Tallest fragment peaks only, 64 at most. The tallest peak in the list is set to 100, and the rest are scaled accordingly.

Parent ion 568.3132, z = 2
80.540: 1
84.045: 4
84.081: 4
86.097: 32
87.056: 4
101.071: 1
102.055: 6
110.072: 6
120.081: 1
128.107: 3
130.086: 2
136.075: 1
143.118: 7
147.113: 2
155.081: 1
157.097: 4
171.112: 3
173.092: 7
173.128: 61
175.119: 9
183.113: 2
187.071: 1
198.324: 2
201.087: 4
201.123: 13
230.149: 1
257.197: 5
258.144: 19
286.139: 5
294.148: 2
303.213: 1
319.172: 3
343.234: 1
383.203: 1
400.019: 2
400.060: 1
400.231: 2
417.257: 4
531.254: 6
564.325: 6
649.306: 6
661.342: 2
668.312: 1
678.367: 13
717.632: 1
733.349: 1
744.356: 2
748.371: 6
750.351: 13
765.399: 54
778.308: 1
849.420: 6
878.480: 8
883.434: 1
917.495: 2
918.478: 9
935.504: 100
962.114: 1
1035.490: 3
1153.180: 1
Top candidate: SIGLSNFNKR
Confidence in the match: very high
Monoisotopic mass: 1134.6146 Da
Bond coverage: 8 of 9
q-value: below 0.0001
Protein match: Aldo-keto reductase, putative (G4LXS0)
Position in protein: 155-164
Protein's organism: Schistosoma mansoni
Measured neutral mass: 1134.612 Da
Residues the ladder does not order: S1-I2
Explained peaks:
175.119 y1
303.213 y2
417.257 y3
564.325 y4
678.367 y5
765.399 y6
383.203 y6^2
878.480 y7
935.504 y8
201.123 b2
258.144 b3
400.231 y3-NH3
661.342 y5-NH3
748.371 y6-NH3
917.495 y8-H2O
918.478 y8-NH3
183.113 b2-H2O
173.128 a2
230.149 a3
143.118 internal-IG-CO
171.112 internal-IG
84.081 immonium K-NH3
86.097 immonium L/I
87.056 immonium N
120.081 immonium F
Further peaks fit a co-eluting peptide: VGEVTGSSGWR (2+), giving b2 157.097, b3 286.139, y6 649.306, y7 750.351, y8 849.420, y10 1035.490

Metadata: The sample derives from Schistosoma mansoni. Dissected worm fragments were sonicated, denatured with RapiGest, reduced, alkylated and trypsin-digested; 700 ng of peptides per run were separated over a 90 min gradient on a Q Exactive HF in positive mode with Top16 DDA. The sample: material: esophageal fragment of adult worm; time: adult, 45 days after mouse infection. The protein sample was treated with trypsin for digestion. The experiment used Q Exactive HF as its mass spectrometer.